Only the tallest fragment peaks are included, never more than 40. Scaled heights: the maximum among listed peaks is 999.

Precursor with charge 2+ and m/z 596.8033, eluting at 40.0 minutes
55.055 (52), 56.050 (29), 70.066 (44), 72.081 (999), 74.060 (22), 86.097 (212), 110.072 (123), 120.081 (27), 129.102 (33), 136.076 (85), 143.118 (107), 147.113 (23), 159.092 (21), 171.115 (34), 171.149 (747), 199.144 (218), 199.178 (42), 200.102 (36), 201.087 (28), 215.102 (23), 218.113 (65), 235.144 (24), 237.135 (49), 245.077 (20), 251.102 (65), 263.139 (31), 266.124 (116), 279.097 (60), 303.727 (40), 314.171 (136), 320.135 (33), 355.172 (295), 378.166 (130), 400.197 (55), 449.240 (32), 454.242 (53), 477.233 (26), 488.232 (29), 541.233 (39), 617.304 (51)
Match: VVDYVYVHQA (99%)
Modified residues: none
Precursor error: -0.3 ppm
Backbone bonds with an ion: 7 of 9
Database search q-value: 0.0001
Protein: Acyl carrier protein (acpP, A0A3F3H8F2)
Residues: 73-82
Species: Fructobacillus tropaeoli
Fragment annotation:
m/z 72.08: imm(V)
m/z 110.07: imm(H)
m/z 136.08: imm(Y)
m/z 171.15: a2
m/z 199.14: b2
m/z 200.10: y2-H2O
m/z 201.09: y2-NH3
m/z 215.10: VD internal
m/z 218.11: y2
m/z 235.14: YV-CO internal
m/z 237.14: VH internal
m/z 251.10: DY-CO internal
m/z 263.14: YV internal
m/z 266.12: HQ internal
m/z 279.10: DY internal
m/z 314.17: b3
m/z 355.17: y3
m/z 378.17: VDY internal
m/z 400.20: YVH internal
m/z 449.24: a4
m/z 454.24: y4
m/z 477.23: b4
m/z 541.23: DYVY internal
m/z 617.30: y5

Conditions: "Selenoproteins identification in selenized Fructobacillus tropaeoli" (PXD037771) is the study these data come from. The sample is from Fructobacillus tropaeoli. Cell-free extract separated by SEC (Superdex 200) with ICP-MS detection of Se; main peak collected, reduced (DTT), alkylated (iodoacetamide), trypsin digested on filter; nanoLC C18 90 min gradient, Q Exactive HF MS/MS. Recorded for this sample: strain: CRL 2034; material: cell-free extract; medium: MRSf; time: 24 h growth; extract: size-exclusion chromatography selenium peak fraction, trypsin digest. The protease here was trypsin. Measured on Q Exactive HF (HCD).